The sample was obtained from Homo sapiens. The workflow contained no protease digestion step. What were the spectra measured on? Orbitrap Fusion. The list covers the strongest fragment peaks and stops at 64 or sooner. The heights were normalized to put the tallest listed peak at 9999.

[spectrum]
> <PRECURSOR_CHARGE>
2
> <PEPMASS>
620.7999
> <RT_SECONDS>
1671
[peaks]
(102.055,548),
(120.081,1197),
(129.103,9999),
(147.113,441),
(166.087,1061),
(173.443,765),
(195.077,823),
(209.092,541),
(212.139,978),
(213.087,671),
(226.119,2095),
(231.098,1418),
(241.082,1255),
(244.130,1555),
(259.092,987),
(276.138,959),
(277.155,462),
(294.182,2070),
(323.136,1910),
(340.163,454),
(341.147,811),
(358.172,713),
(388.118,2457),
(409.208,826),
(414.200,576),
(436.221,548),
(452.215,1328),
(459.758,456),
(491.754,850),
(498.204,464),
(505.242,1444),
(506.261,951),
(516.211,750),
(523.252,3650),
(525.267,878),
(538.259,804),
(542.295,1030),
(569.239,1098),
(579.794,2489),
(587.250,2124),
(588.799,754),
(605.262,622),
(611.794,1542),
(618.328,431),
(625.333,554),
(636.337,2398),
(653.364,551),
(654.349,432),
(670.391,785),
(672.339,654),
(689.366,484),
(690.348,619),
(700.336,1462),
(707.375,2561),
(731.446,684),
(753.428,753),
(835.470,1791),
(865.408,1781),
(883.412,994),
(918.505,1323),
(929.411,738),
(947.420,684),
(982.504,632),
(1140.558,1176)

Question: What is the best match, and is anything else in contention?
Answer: EEM[Oxidation]KALNDKF
Posterior probability: 0.99

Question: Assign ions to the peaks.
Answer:
| m/z | ion |
|---|---|
| 102.055 | a1 |
| 120.081 | immonium F |
| 166.087 | y1 |
| 231.098 | a2 |
| 241.082 | b2-H2O |
| 244.130 | internal DK |
| 259.092 | b2 |
| 276.138 | internal M[Oxidation]K |
| 277.155 | y2-NH3 |
| 294.182 | y2 |
| 358.172 | internal NDK |
| 388.118 | b3-H2O |
| 409.208 | y3 |
| 414.200 | internal ALND |
| 459.758 | y8-CH4SO++ |
| 491.754 | y8++ |
| 505.242 | y4-H2O |
| 516.211 | b4-H2O |
| 523.252 | y4 |
| 538.259 | b9++ |
| 587.250 | b5-H2O |
| 588.799 | prec-CH4SO++ |
| 605.262 | b5 |
| 611.794 | prec-H2O++ |
| 618.328 | y5-H2O |
| 636.337 | y5 |
| 654.349 | b6-CH4SO |
| 689.366 | y6-H2O |
| 690.348 | y6-NH3 |
| 700.336 | b6-H2O |
| 707.375 | y6 |
| 835.470 | y7 |
| 883.412 | b8-CH4SO |
| 918.505 | y8-CH4SO |
| 929.411 | b8-H2O |
| 947.420 | b8 |
| 982.504 | y8 |

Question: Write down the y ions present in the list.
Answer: y1, y2, y3, y4, y5, y6, y7 and y8.

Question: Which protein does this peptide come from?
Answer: Keratin, type II cytoskeletal 80 (KRT80, Q6KB66), residues 85 to 94.